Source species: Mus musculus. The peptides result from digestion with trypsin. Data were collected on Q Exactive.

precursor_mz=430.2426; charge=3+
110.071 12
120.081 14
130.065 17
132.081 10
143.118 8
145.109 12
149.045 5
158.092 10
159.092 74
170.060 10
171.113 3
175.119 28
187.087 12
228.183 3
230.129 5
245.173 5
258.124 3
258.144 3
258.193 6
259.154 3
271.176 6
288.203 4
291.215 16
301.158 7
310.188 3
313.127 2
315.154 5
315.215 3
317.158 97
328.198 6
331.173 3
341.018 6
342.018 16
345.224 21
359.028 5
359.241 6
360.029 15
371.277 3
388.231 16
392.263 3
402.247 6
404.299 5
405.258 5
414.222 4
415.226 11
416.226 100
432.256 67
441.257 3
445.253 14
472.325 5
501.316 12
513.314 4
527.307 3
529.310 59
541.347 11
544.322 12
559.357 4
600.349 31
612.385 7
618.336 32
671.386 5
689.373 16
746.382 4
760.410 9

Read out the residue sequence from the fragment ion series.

The precursor ion (m/z 430.2426, charge 3+) has a neutral mass of 1287.706 Da.

y ions, from the C-terminus, starting at water plus a proton (19.018):
y1 175.119: +156.101 = R
y2 288.203: +113.084 = L/I
y3 345.224: +57.021 = G
y4 432.256: +87.032 = S
y5 618.336: +186.080 = W
y6 689.373: +71.037 = A
y7 760.410: +71.037 = A
End of the y ladder to MH+: 528.30 = an unread stretch

b fragments, read from the N-terminus, starting with one proton (1.007):
b2 317.158: +316.151 = tentatively D + G, after taking off the terminal +144.10, order unknown
b3 416.226: +99.068 = V
b4 529.310: +113.084 = L/I
b5 600.349: +71.039 = A
b6 671.386: +71.037 = A

Putting the steps together: <gap 316.151>VLAAWSGLR. This is not a full sequence. Any L could be I.

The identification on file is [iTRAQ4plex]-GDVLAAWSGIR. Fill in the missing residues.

316.151 = [iTRAQ4plex]-GD (calculated 316.150)
Calculated mass 1287.706 Da; observed 1287.706 Da.

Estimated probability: 99%
Fragment matches: y1 +R = 175.119; y2 +I = 288.203; y3 +G = 345.224; y4 +S = 432.256; y5 +W = 618.336; y6 +A = 689.373; y7 +A = 760.410; b2 +[iTRAQ4plex]-GD = 317.158; b3 +V = 416.226; b4 +L = 529.310; b5 +A = 600.349; b6 +A = 671.386; y1-17 = 158.092; y2-17 = 271.176; y3-17 = 328.198; y4-17 = 415.226; y5-17(2+) = 301.158; a3 = 388.231; a4 = 501.316; int(GI-28) = 143.118; int(GI) = 171.113; int(AW-28) = 230.129; int(AW) = 258.124; int(SGI) = 258.144; immonium W = 159.092; whole tag = 145.109